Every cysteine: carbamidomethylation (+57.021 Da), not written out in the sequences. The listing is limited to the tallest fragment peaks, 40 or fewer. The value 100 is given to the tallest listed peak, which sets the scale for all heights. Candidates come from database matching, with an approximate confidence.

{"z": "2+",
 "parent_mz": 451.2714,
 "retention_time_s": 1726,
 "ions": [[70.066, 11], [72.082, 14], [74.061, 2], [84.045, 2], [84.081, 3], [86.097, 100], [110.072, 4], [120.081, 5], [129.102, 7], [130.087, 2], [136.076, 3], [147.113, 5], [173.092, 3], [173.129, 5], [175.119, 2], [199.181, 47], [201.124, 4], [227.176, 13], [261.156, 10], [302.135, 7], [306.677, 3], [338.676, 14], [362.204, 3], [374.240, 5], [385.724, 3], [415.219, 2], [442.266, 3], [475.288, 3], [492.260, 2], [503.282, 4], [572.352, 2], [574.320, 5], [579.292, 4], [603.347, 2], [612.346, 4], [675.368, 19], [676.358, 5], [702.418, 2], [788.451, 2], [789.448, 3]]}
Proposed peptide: LLTAEINK
Est. probability: 99%
PTMs: none
Error: +0.2 ppm
Bond coverage: 7 of 7
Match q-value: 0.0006
Source protein: Probable extra-cytoplasmic solute receptor (H16_A0198, Q0KF71)
Organism: Cupriavidus necator
Cleavage: one end was not made by the enzyme
Residues the ladder does not order: none
Assigned peaks: T immonium = 74.061, E-H2O immonium = 84.045, K-NH3 immonium = 84.081, L/I immonium = 86.097, y1-H2O = 129.102, y1-NH3 = 130.087, y1 = 147.113, internal TA = 173.092, a2 = 199.181, b2 = 227.176, y2 = 261.156, internal TAE = 302.135, y3 = 374.240, y7-H2O++ = 385.724, internal LTAE = 415.219, parent-H2O++ = 442.266, y4 = 503.282, y5 = 574.320, y6 = 675.368, y7 = 788.451

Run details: The specimen is from Cupriavidus necator H16. Experimental condition: strain: H16 (DSM 428); genome: GCA_000009285.2; material: whole cells; setting: chemostat steady state; medium: minimal medium, ammonium limitation (fructose carbon source); dilution rate: 0.20 per hour. Proteolytic enzyme: trypsin. How were the spectra acquired? On Q Exactive HF, using HCD.